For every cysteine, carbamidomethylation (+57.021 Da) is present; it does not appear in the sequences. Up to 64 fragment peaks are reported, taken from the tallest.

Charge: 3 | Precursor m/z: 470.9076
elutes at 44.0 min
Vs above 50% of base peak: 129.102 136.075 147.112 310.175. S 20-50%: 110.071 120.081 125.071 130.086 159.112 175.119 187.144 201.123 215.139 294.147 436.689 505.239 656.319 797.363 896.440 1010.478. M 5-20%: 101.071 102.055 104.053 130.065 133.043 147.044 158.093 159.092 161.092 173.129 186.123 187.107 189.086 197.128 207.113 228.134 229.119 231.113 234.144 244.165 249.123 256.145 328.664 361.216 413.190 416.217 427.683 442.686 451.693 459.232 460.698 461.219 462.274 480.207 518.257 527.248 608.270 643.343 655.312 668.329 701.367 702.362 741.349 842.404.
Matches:
#1 VSTLNVEDKDYK - 99%
Molecular formula: C61H99N15O23
Calculated monoisotopic mass: 1409.7038 Da
Precursor mass error: -2.0 ppm
Species: Homo sapiens
Neutral mass: 1409.701 Da
Assignments: immonium E = 102.055; y1-H2O = 129.102; y1-NH3 = 130.086; immonium Y = 136.075; y1 = 147.112; a2 = 159.112; b2 = 187.107; y2 = 310.175; y11^2+ = 656.319; y5 = 668.329; y6 = 797.363; y7 = 896.440; y8 = 1010.478

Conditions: Organism: Homo sapiens. Sample conditions: material: ejaculated spermatozoa. Precursors were fragmented using HCD.